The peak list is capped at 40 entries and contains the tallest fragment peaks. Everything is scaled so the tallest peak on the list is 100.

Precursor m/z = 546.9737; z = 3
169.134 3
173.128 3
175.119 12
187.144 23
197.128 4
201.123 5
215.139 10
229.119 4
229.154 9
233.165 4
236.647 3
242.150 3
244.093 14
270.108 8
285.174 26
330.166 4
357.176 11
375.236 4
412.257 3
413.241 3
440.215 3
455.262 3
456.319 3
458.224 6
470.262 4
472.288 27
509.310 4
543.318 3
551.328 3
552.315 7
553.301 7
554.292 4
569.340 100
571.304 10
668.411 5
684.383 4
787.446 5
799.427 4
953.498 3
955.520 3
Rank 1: TLDQLIDATVPPSIR (prob. 0.99)
Calculated monoisotopic mass: 1637.8988 Da
Source protein: Glycine dehydrogenase (decarboxylating) (gcvP, Q5LLG8)
Position in protein: 37-51
Precursor neutral mass: 1637.899 Da
Assigned peaks: 175.119 y1, 375.236 y3, 472.288 y4, 236.647 y4^2, 569.340 y5, 285.174 y5^2, 668.411 y6, 955.520 y9, 215.139 b2, 330.166 b3, 458.224 b4, 571.304 b5, 455.262 y4-NH3, 551.328 y5-H2O, 552.315 y5-NH3, 197.128 b2-H2O, 440.215 b4-H2O, 553.301 b5-H2O, 953.498 b9-H2O, 187.144 a2, 543.318 a5, 173.128 int. TV-CO, 201.123 int. TV, 229.119 int. LD, 242.150 int. QL, 244.093 int. DQ, 357.176 int. LDQ, 413.241 int. LIDA, 470.262 int. LDQL

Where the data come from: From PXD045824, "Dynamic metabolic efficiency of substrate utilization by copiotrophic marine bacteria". Species in the dataset: Alteromonas macleodii and Ruegeria pomeroyi DSS-3. Sample conditions: strain: DSS-3; material: cells; medium: glucose + acetate. The digestion used trypsin. Instrument used: Orbitrap Fusion.